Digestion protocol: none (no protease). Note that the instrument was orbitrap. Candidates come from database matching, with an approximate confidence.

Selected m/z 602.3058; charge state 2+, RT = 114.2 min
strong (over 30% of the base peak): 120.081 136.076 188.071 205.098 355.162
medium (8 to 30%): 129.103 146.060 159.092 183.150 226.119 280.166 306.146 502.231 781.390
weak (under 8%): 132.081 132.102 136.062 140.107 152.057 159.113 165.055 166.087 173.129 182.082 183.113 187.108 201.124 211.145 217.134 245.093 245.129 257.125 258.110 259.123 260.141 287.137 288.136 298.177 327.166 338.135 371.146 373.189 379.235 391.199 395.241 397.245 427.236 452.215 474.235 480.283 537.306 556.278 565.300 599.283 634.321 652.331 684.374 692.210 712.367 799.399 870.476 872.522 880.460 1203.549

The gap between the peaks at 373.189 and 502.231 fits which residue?
Peak-to-peak difference 129.042; matches glutamate (E), residue mass 129.043.

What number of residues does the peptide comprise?
Number of residues: 10.

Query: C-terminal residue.
Tryptophan, written W.

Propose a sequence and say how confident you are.
FPQEPLSVTW
Probability correct: 99%

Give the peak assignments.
[(205.098, "y1+"), (306.146, "y2+"), (245.129, "b2+"), (373.189, "b3+"), (502.231, "b4+"), (599.283, "b5+"), (712.367, "b6+"), (799.399, "b7+"), (288.136, "y2-H2O+"), (474.235, "y4-H2O+"), (684.374, "y6-H2O+"), (781.390, "b7-H2O+"), (880.460, "b8-H2O+"), (217.134, "a2+"), (280.166, "int PLS-H2O"), (298.177, "int PLS"), (355.162, "int PQE"), (397.245, "int PLSV"), (452.215, "int PQEP"), (565.300, "int PQEPL"), (652.331, "int PQEPLS"), (120.081, "imm. F"), (159.092, "imm. W")]

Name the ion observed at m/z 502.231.
At m/z 502.231 the ion is b4+, which denotes the first 4 residues (FPQE), charge 1+.